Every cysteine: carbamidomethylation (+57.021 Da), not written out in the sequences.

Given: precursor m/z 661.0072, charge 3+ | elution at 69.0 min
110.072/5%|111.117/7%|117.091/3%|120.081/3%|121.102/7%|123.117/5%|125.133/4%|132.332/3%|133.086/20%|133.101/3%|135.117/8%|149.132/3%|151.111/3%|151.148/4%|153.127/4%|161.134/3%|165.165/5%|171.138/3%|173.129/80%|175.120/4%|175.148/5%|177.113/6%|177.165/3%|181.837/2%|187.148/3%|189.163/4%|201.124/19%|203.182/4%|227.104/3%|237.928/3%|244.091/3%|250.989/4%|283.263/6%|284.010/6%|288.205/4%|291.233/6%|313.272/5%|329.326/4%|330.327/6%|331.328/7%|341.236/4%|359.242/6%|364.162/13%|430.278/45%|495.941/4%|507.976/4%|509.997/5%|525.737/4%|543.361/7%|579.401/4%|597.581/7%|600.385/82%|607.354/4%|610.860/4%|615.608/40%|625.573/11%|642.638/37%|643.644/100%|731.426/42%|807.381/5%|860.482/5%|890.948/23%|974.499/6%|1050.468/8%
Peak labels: 175.12 (y1 +R), 288.21 (y2 +L), 359.24 (y3 +A), 430.28 (y4 +A), 543.36 (y5 +I), 600.39 (y6 +G), 731.43 (y7 +M), 860.48 (y8 +E), 974.50 (y9 +N), 890.95 (y16++), 201.12 (b2 +SL), 173.13 (a2), 227.10 (PE internal), 364.16 (PEH internal), 110.07 (Imm-H), 120.08 (Imm-F)
Leading candidate: SLPEHPAFQNEMGIAALR (confidence 99%)
Modified residues: none
Formula: C87H137N25O26S
Mass error: +5.6 ppm
Residues the ladder does not order: S1-L2, P3-Q9

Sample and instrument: The biological material was derived from Homo sapiens. Digestion enzyme: trypsin. Fragmentation technique: HCD.